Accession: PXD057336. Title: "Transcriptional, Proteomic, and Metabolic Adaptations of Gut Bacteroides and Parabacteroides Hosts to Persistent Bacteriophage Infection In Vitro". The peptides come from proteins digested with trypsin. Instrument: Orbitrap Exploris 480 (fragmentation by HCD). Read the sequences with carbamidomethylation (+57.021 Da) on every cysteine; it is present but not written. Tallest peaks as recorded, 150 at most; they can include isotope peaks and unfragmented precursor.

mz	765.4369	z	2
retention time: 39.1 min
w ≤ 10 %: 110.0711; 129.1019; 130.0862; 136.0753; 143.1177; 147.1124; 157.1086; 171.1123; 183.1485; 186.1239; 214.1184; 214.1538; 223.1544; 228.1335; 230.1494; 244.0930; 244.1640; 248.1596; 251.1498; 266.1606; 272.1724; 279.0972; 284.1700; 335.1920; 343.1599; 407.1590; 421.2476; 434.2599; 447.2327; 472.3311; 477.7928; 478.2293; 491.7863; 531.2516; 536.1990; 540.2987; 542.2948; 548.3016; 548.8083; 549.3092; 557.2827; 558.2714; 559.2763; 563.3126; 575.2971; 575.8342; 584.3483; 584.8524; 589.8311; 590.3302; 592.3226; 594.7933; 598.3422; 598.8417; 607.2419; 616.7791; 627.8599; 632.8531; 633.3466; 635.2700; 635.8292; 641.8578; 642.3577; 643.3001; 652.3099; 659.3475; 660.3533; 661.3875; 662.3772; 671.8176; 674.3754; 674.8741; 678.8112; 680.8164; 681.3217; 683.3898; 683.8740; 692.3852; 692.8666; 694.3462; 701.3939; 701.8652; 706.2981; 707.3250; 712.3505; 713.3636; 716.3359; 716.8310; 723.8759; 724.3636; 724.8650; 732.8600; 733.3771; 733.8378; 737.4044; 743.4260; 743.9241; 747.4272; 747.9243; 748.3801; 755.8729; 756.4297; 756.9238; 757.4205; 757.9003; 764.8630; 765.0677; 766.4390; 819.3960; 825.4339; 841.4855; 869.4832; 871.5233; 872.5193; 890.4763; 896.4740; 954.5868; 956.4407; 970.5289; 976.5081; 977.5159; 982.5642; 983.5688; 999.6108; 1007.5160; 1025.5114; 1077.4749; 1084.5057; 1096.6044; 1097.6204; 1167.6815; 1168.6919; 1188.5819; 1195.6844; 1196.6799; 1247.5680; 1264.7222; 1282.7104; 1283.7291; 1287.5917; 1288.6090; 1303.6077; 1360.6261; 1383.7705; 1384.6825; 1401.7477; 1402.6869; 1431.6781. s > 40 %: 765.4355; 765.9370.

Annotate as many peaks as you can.
  765.4355 prec 2+
  765.9370 prec 2+ iso1
  756.9238 prec-NH3 2+
  766.4390 prec 2+ iso2
  756.4297 prec-H2O 2+
  335.1920 y3
  757.4205 prec-NH3 2+ iso1
  129.1019 y1-H2O
  982.5642 b9
  548.3016 y5
  659.3475 b6
  598.3422 b11 2+
  1195.6844 b11
  147.1124 y1
  641.8578 b12 2+
  871.5233 y8
  692.3852 b13 2+
  248.1596 y2
  869.4832 b8
  1096.6044 b10
  531.2516 b5
  1167.6815 a11
  598.8417 b11 2+ iso1
  434.2599 y4
  1282.7104 b12
  1196.6799 b11 iso1
  661.3875 y6
  130.0862 y1-NH3
  983.5688 b9 iso1
  642.3577 b12 2+ iso1
  540.2987 b10-NH3 2+
  633.3466 b12-NH3 2+
  549.3092 y5 iso1
  841.4855 a8
  683.8740 b13-NH3 2+
  632.8531 b12-H2O 2+
  999.6108 y9
  589.8311 b11-NH3 2+
  491.7863 b9 2+
  872.5193 y8 iso1
  186.1239 int(NV-CO)
  590.3302 b11-NH3 2+ iso1
  214.1184 int(NV)
  660.3533 b6 iso1
  1168.6919 a11 iso1
  230.1494 y2-H2O

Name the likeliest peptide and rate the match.
RGTSEKPIINVSTK
ID confidence: 99%
Probably co-isolated: VAGDYEAIHQYHK/2 at m/z 765.87, with b2 171.1123, b3 228.1335, y2 284.1700, b4 343.1599, y3 447.2327, b6 635.2700, b7 706.2981, y5 712.3505, y6 825.4339, y7 896.4740, b9 956.4407, y8 1025.5114, b10 1084.5057, y9 1188.5819, b11 1247.5680, y10 1303.6077, y11 1360.6261